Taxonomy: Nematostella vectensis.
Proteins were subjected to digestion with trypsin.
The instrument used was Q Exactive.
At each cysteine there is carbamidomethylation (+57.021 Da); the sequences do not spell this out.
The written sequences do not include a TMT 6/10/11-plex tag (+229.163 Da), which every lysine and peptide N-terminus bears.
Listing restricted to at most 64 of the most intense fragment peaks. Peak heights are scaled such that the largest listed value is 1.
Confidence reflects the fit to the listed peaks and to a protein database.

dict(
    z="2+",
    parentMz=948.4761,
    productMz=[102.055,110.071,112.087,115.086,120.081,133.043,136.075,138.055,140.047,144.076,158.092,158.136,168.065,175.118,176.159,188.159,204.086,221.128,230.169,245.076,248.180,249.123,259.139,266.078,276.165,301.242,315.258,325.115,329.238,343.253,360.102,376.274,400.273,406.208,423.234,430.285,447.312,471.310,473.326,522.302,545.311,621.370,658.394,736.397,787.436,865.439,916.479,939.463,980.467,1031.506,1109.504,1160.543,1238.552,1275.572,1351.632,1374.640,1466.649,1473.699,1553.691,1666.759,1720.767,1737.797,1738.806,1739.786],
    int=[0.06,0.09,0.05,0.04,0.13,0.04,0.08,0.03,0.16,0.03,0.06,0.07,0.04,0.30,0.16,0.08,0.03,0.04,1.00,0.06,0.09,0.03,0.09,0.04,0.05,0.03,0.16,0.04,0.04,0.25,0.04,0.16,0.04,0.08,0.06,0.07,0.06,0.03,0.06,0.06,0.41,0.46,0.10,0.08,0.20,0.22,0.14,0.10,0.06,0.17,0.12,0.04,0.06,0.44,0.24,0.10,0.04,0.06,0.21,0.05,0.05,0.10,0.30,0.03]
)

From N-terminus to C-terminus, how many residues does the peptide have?
14 residues in total.

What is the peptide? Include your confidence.
LSDLEEDEDVVFTR
Chance of being right: 99%
Not ruled out: none

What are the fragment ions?
- 102.055: imm(E)
- 112.087: imm(R-NH3)
- 120.081: imm(F)
- 158.092: y1-NH3
- 175.118: y1
- 221.128: int FT-CO
- 230.169: intact tag
- 245.076: int ED
- 249.123: int FT
- 259.139: y2-NH3
- 276.165: y2
- 315.258: a1
- 343.253: b1
- 360.102: int DED
- 406.208: y3-NH3
- 423.234: y3
- 430.285: b2
- 522.302: y4
- 545.311: b3
- 621.370: y5
- 658.394: b4
- 736.397: y6
- 787.436: b5
- 865.439: y7
- 916.479: b6
- 939.463: p-H2O^2
- 980.467: y8
- 1031.506: b7
- 1109.504: y9
- 1160.543: b8
- 1238.552: y10
- 1275.572: b9
- 1351.632: y11
- 1374.640: b10
- 1466.649: y12
- 1473.699: b11
- 1553.691: y13

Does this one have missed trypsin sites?
The peptide contains none.

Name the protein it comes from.
GTPase-activating Rap/Ran-GAP domain-like protein 3 (NEMVEDRAFT_v1g119459, A7SIF7), residues 473 to 486; the same sequence is also encoded elsewhere (other genes: 1).

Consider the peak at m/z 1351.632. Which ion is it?
m/z 1351.632 corresponds to y11, i.e. the last 11 residues (LEEDEDVVFTR), charge 1+.